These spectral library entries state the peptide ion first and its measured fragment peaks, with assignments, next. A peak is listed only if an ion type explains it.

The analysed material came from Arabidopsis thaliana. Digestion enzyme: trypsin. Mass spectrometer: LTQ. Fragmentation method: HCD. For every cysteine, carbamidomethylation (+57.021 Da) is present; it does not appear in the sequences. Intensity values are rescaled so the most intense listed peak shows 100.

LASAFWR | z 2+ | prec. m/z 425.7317
120.081 100 imm(F)
157.133 80 a_2
159.092 17 imm(W)
175.119 41 y_1
185.128 41 b_2
344.173 12 y_2-NH3
508.264 20 y_3
579.303 12 y_4
666.329 79 y_5
737.369 38 y_6
Confidence in the match: 98%

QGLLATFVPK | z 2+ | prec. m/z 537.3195
101.071 33 a_1
120.081 72 imm(F)
129.102 40 y_1-H2O
130.086 23 y_1-NH3
147.113 52 y_1
168.076 10 b_2-H2O
186.087 28 b_2
226.155 12 y_2-H2O
244.165 100 y_2
299.170 18 b_3
528.320 22 parent-H2O^2
591.349 12 y_5
662.387 23 y_6
713.397 10 b_7-H2O
812.467 11 b_8-H2O
Confidence in the match: 99%

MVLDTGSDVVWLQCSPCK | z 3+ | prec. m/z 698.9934
101.071 7 imm(Q)
104.053 9 imm(M)
129.102 13 y_1-H2O
130.086 8 y_1-NH3
133.043 7 imm(C(cam))
147.113 14 y_1
159.091 100 imm(W)
185.165 10 VL-CO internal
203.121 50 a_2
213.160 6 VL internal
231.116 26 b_2
242.149 10 LQ internal
258.089 7 PC internal
286.155 6 VW internal
307.143 13 y_2
361.137 5 DTGS internal
404.195 43 y_3
459.224 6 b_4
491.227 21 y_4
560.273 7 b_5
651.252 25 y_5
761.303 8 y_6-H2O
762.290 19 y_6-NH3
779.315 32 y_6
819.354 16 b_8
892.400 31 y_7
918.420 12 b_9
1017.489 8 b_10
1078.483 30 y_8
1177.551 6 y_9
Confidence in the match: 99%

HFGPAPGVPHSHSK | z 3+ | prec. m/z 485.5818
110.071 78 imm(H)
120.081 15 imm(F)
129.102 78 y_1-H2O
130.086 39 y_1-NH3
147.113 100 y_1
257.138 21 a_2
285.133 34 b_2
298.148 16 y_5^2
337.672 16 y_6-H2O^2
346.677 53 y_6^2
458.235 27 y_4
510.245 42 b_5
595.296 16 y_5
664.319 51 b_7
692.346 69 y_6
Confidence in the match: 99%